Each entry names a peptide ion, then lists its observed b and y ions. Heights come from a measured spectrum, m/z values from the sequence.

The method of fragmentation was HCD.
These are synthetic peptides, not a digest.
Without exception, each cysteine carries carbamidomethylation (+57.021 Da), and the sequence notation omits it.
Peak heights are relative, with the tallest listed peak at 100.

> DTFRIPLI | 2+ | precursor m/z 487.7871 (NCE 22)
132.102 48 y1
217.082 14 b2
245.186 2 y2
317.171 9 b5++
342.239 32 y3
365.698 64 b6++
422.240 21 b7++
430.274 2 y7++
455.323 5 y4
520.251 13 b4
611.424 6 y5
633.336 74 b5
730.388 2 b6
758.492 33 y6
843.472 100 b7

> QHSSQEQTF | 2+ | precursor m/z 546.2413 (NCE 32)
166.086 100 y1
266.125 23 b2
267.134 99 y2
284.627 4 b5++
349.149 28 b6++
353.157 10 b3
413.178 7 b7++
440.189 17 b4
568.247 36 b5
697.290 54 b6
825.349 43 b7
826.358 12 y7
926.396 11 b8

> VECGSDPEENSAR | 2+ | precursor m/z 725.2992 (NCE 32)
175.119 4 y1
229.118 15 b2
246.156 2 y2
333.188 4 y3
389.149 7 b3
401.688 7 y7++
446.170 1 b4
447.231 8 y4
459.202 1 y8++
576.274 8 y5
611.244 8 y11++
648.229 2 b6
705.316 4 y6
802.369 100 y7
917.396 14 y8
1004.428 11 y9
1061.449 25 y10
1204.442 3 b11
1221.480 20 y11
1350.523 1 y12